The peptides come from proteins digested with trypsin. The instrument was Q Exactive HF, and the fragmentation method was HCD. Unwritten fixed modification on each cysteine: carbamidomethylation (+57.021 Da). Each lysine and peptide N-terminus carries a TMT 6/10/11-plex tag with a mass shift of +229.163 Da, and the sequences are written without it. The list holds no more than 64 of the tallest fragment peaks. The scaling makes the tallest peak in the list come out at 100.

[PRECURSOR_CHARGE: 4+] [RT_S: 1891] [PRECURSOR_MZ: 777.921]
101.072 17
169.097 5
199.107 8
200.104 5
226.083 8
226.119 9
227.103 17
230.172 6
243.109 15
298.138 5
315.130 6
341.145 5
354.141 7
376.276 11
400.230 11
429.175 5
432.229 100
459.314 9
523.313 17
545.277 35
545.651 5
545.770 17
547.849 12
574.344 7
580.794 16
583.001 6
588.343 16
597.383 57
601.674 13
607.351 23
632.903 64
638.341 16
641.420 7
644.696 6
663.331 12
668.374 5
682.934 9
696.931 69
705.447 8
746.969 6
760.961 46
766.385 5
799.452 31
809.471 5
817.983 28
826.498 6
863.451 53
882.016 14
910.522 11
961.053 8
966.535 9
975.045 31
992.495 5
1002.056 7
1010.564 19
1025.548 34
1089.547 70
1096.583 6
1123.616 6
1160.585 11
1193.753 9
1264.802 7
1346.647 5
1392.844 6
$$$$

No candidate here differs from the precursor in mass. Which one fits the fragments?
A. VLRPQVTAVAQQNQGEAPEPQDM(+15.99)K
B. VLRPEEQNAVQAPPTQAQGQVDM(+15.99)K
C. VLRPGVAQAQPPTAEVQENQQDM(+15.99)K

VLRPQVTAVAQQNQGEAPEPQDM(+15.99)K, candidate A. Matched b and y ions by option: 25 for A, 3 for B and 4 for C.

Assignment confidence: 99%
Annotation: {"101.07": "Q immonium", "169.10": "internal AP", "199.11": "internal PE-CO", "200.10": "internal AQ", "226.12": "internal PQ", "227.10": "internal PE", "230.17": "cleaved tag", "243.11": "internal QN", "298.14": "internal EAP", "315.13": "internal QGE", "341.15": "internal PQD", "376.28": "y1", "400.23": "y5-CH4SO^2+", "429.18": "internal NQGE", "432.23": "y5^2+", "459.31": "y2-CH4SO", "523.31": "y2", "545.28": "y7^2+", "547.85": "b8^2+", "574.34": "y3-CH4SO", "580.79": "y8^2+", "597.38": "b9^2+", "632.90": "b10^2+", "638.34": "y3", "696.93": "b11^2+", "760.96": "b12^2+", "799.45": "y5-CH4SO", "809.47": "b13-NH3^2+", "817.98": "b13^2+", "863.45": "y5", "882.02": "b14^2+", "910.52": "b15^2+", "966.54": "b16-NH3^2+", "975.05": "b16^2+", "992.50": "y6", "1002.06": "b17-NH3^2+", "1010.56": "b17^2+", "1025.55": "y7-CH4SO", "1089.55": "y7", "1096.58": "y8-CH4SO", "1123.62": "b19^2+", "1160.59": "y8", "1193.75": "b9", "1264.80": "b10", "1346.65": "y10", "1392.84": "b11"}